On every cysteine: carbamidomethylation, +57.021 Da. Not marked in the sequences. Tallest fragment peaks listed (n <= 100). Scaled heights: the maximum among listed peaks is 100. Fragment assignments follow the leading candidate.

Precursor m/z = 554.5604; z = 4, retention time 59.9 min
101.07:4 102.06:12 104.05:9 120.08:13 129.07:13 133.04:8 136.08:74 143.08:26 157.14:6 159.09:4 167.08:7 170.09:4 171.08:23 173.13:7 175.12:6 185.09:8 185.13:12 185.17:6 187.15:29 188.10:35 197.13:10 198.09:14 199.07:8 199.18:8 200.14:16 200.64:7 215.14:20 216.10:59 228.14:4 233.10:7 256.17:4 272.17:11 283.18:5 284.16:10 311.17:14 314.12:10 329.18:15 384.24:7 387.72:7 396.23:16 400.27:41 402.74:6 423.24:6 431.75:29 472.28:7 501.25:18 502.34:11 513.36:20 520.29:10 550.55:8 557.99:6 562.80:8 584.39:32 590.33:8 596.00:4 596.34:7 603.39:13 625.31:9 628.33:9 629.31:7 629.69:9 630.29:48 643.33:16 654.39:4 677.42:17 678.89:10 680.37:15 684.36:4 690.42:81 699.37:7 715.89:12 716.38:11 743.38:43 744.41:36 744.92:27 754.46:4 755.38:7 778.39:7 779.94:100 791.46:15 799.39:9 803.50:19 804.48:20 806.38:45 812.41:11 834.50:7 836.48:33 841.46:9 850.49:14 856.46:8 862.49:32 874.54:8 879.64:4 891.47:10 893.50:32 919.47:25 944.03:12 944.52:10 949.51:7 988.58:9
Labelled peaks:
y3 +PRK: 400.27
y3^2: 200.64
y4 +L: 513.36
y5 +A: 584.39
y7 +GY: 804.48
y7^2: 402.74
y12^2: 678.89
y13^2 +M: 744.41
y14^2 +A: 779.94
y14^3: 520.29
y15^2 +I: 836.48
y15^3: 557.99
y16^2 +N: 893.50
y16^3: 596.00
y17^2 +T: 944.03
y17^3: 629.69
b2 +NT: 216.10
b3 +L: 329.18
b2-18: 198.09
b2-17: 199.07
b3-18: 311.17
a2: 188.10
internal IAMR: 472.28
imm. E: 102.06
imm. M: 104.05
imm. Y: 136.08
y16^3 13C: 596.34
Candidate: NTLTNIAMRPGLEGYALPRK
Reliability: 0.99
Formula: C97H163N29O28S
Backbone bonds with an ion: 11 of 19
Protein's organism: Homo sapiens

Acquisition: The sample originates from Homo sapiens. Sample conditions: extract: whole proteome; method: triplex SILAC (light/medium/heavy), basic reversed-phase fractionation, Q Exactive; silac mix: light DMSO, medium lenalidomide 1 uM, heavy lenalidomide 10 uM; fraction: 18. Enzymatic digestion was performed using trypsin. How were the ions fragmented? By HCD.